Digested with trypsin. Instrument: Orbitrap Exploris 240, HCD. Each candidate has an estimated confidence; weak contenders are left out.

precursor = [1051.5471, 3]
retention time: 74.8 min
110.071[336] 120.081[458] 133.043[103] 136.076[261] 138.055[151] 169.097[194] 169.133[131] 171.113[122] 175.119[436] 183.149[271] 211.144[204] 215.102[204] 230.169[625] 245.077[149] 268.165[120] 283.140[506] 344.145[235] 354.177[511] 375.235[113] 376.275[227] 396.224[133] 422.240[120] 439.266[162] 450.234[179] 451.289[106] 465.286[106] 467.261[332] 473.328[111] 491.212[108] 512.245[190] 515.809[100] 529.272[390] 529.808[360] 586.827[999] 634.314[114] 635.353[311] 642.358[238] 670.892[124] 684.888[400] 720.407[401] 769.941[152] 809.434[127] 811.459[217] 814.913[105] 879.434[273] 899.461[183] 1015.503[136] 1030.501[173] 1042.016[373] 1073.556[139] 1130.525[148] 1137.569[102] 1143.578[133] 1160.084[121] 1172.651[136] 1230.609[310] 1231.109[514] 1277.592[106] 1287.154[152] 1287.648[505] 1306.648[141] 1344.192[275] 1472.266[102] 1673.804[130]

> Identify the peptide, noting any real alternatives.
LPANALLGEENK(tmt)GFYYLMQELPQER
Posterior probability: 0.99

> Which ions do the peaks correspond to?
120.081 = F immonium, 136.076 = Y immonium, 175.119 = y1, 183.149 = a2, 211.144 = b2, 230.169 = whole tag, 283.140 = PAN internal, 354.177 = PANA internal, 396.224 = b4, 439.266 = a5, 450.234 = y7(2+), 467.261 = b5, 512.245 = y4-17, 529.272 = y4, 642.358 = y5, 899.461 = y7, 1030.501 = y8, 1137.569 = y16(2+), 1143.578 = y9, 1230.609 = y18(2+), 1231.109 = y18(2+) M+1, 1287.154 = y19(2+), 1306.648 = y10, 1673.804 = y13

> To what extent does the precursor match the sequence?
Error in ppm: -0.6 (calculated m/z 1051.5478).